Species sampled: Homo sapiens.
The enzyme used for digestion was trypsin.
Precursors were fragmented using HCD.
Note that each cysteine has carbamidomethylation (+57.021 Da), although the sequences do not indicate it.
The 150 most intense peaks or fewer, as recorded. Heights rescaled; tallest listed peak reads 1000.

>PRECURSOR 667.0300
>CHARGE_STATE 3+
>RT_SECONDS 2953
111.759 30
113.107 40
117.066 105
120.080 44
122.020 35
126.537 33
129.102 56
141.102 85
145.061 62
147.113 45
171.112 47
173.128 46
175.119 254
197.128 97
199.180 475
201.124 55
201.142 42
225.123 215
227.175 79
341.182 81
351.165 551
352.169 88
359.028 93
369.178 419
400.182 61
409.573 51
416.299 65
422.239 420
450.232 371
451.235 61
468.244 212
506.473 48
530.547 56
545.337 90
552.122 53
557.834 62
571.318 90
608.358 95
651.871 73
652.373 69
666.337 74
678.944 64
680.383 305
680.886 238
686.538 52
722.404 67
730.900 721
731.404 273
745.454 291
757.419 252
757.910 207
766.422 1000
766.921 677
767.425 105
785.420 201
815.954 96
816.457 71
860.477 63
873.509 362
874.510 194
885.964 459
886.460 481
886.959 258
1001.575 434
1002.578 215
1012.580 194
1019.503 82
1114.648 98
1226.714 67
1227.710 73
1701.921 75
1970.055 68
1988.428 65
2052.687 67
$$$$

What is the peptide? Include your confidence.
(-17.03)-QLGSVATGSTLQQSLELKR, probability 99%

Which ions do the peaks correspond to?
117.066 [int. GS-CO], 145.061 [int. GS], 171.112 [int. LG], 173.128 [int. SL-CO], 175.119 [y1], 197.128 [a2], 201.124 [int. SL], 225.123 [b2], 341.182 [a4], 351.165 [b4-H2O], 352.169 [b4-H2O iso1], 369.178 [b4], 416.299 [y3], 450.232 [b5-H2O], 451.235 [b5-H2O iso1], 468.244 [b5], 545.337 [y4], 557.834 [y9++], 608.358 [y10++], 651.871 [y11++], 652.373 [y11++ iso1], 680.383 [y12++], 680.886 [y12++ iso1], 722.404 [y13-NH3++], 730.900 [y13++], 731.404 [y13++ iso1], 745.454 [y6], 757.419 [y14-H2O++], 757.910 [y14-NH3++], 766.422 [y14++], 766.921 [y14++ iso1], 767.425 [y14++ iso2], 815.954 [y15++], 816.457 [y15++ iso1], 873.509 [y7], 874.510 [y7 iso1], 1001.575 [y8], 1002.578 [y8 iso1], 1114.648 [y9]

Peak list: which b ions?
b2, b4 and b5.

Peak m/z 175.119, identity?
The identity of the m/z 175.119 peak is y1: the last residue (R), charge 1+.

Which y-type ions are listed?
y1, y3, y4, y6, y7, y8, y9, y10, y11, y12, y13, y14 and y15.